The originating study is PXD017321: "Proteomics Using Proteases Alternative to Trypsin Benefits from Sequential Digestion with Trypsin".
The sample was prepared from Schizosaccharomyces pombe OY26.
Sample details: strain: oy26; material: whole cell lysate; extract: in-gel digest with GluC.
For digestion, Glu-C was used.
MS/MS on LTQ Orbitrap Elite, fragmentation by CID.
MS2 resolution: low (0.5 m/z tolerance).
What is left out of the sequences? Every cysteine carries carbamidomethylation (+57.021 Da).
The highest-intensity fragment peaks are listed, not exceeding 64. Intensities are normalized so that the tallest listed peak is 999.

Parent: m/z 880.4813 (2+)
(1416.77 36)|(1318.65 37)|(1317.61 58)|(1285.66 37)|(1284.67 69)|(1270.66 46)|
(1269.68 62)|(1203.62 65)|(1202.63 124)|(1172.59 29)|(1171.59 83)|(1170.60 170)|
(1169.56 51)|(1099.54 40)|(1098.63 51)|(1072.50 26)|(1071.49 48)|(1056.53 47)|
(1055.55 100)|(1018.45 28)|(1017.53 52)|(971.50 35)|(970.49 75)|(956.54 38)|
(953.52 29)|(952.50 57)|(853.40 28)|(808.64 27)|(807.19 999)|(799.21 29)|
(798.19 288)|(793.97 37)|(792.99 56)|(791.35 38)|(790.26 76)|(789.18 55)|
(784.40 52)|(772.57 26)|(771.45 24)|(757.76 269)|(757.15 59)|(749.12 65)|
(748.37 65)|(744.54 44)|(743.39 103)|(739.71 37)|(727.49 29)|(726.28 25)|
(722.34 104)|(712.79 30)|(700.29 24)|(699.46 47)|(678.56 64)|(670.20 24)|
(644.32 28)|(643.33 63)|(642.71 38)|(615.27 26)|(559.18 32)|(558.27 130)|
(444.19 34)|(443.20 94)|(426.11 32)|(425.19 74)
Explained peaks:
  790.26 y8+
  1017.53 y10+ +KV
  1202.63 y12+ +GK
  1317.61 y13+ +D
  1416.77 y14+ +V
  443.20 b5+
  558.27 b6+ +D
  615.27 b7+ +G
  743.39 b8+ +K
  970.49 b10+ +KV
  1098.63 b11+ +K
  1169.56 b12+ +A
  1284.67 b13+ +D
  722.34 b15++ +AS
  757.76 b16++ +A
  807.19 b17++ +V
  425.19 b5-H2O+
  726.28 b8-NH3+
  853.40 b9-H2O+
  952.50 b10-H2O+
  444.19 b5+ iso1
  559.18 b6+ iso1
  744.54 b8+ iso1
  791.35 y8+ iso1
  971.50 b10+ iso1
  1018.45 y10+ iso1
  1099.54 b11+ iso1
  1203.62 y12+ iso1
  1285.66 b13+ iso1
  1318.65 y13+ iso1
Candidate: GSAKVDGKKVKADASAVE
Match confidence: near certain
Lower-ranked matches: n/a
PTMs: none
Molecular formula: C74H130N22O27
Calculated monoisotopic mass: 1758.9476 Da
Mass error: +0.3 ppm
Share of listed intensity explained: 61%
Neutral mass: 1758.948 Da
Order not fixed by the main ion series: G1-K4, K9-V10, A14-S15